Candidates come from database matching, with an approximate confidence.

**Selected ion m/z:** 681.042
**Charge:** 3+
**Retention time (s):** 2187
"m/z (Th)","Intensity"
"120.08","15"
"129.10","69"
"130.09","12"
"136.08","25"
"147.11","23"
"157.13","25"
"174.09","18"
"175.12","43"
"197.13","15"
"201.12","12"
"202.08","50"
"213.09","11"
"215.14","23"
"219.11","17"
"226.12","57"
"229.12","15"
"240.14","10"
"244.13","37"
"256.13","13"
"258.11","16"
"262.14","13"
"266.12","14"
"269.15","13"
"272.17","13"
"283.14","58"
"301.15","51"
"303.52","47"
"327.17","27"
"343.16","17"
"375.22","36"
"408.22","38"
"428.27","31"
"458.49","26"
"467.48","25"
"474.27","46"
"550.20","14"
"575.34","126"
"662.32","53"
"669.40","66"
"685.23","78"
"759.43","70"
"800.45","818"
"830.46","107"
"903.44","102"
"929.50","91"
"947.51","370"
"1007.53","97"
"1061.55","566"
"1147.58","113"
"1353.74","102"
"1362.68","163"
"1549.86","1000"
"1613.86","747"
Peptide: ALDKPVSDVTVLM[Oxidation]LDRPR
Posterior probability: 0.60
Competing matches: nothing close
Peaks accounted for: {"157.13": "a2", "175.12": "y1", "272.17": "y2", "428.27": "y3", "1353.74": "y12-CH4SO", "1549.86": "y14-CH4SO", "1613.86": "b15"}
Likely co-fragmented peptide: NSVNFPQTVLDK [z=2] - y1 147.11, b2 202.08, y2 262.14, b3 301.15, y3 375.22, y5 575.34, y7 800.45, y8 947.51

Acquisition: Origin (species): Chlamydomonas reinhardtii. Conditions of this sample: material: cells, membrane-enriched pellet; treatment: control (UV-B blocked); time: 16 h; medium: High Salt Medium. The enzyme used for digestion was trypsin. Spectra were acquired on Q Exactive HF.